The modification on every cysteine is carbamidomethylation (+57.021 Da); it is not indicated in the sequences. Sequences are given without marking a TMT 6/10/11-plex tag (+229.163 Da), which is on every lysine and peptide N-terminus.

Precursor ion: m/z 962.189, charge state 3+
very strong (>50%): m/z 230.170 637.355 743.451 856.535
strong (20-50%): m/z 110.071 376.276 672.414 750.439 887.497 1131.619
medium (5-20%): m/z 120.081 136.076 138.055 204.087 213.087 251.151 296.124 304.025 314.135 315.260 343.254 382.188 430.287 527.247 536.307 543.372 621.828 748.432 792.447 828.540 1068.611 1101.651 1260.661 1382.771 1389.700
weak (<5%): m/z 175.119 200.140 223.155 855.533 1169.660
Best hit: LSLEAIPDTVNLEEPFHITCK (confident)
Elemental formula: C124[13C]8H212N28[15N]2O39S
Calculated monoisotopic mass: 2883.5458 Da
Bond coverage: 17 of 20
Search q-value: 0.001
Protein: Trafficking protein particle complex subunit 13 (TRAPPC13, A5PLN9)
Precursor neutral mass: 2883.545 Da
Annotation: 856.535 [b6]; 743.451 [b5]; 637.355 [y3]; 230.170 [whole tag]; 1131.619 [y7]; 887.497 [y5]; 750.439 [y4]; 110.071 [immonium H]; 672.414 [b4]; 376.276 [y1]; 314.135 [internal-PDT]; 296.124 [internal-PDT-H2O]; 536.307 [y2]; 213.087 [internal-PD]; 382.188 [internal-PFH]; 343.254 [b1]; 828.540 [a6]; 527.247 [internal-PDTVN]; 430.287 [b2]; 120.081 [immonium F]; 1389.700 [y9]; 1068.611 [b8]; 1260.661 [y8]; 543.372 [b3]; 251.151 [internal-HI]; 315.260 [a1]; 621.828 [y8-H2O++]; 1382.771 [b11]; 223.155 [internal-HI-CO]; 1169.660 [b9]

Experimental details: The analysed material came from Homo sapiens. Experimental condition: material: esophageal biopsy; multiplexed: Barrett's esophagus, paired adjacent normal and non-Barrett's control biopsies. Proteins were subjected to digestion with trypsin. Spectra from Q Exactive HF-X. Note that fragments of known charge are reported as if singly charged.